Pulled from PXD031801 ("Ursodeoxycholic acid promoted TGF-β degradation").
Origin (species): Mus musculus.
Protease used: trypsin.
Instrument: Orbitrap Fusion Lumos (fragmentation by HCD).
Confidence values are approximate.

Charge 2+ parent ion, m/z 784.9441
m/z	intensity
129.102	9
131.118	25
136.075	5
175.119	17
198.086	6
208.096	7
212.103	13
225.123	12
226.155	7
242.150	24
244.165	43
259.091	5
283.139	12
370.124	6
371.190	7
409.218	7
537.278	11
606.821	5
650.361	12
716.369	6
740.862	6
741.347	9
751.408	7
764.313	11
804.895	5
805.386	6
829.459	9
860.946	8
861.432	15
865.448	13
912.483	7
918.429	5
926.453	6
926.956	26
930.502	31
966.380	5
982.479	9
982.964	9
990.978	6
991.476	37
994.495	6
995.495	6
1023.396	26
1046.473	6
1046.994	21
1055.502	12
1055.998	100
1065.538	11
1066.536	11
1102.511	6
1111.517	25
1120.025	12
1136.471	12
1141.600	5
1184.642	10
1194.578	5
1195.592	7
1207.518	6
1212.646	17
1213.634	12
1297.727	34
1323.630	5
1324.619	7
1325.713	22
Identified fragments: {"y2 +PK": 244.165, "b5": 716.369, "b6 +L": 829.459, "b7 +T": 930.502, "b9 +PN": 1141.600, "b10 +A": 1212.646, "b10²⁺": 606.821, "b11 +I": 1325.713, "y1-H2O": 129.102, "y2-H2O": 226.155, "b7-H2O": 912.483, "b10-NH3": 1195.592, "a10": 1184.642, "a11": 1297.727, "Imm-Y": 136.075}
Plausible peptides:
#1 [Delta:H(2)C(2)]-QRYEILTPNAIPK [65%]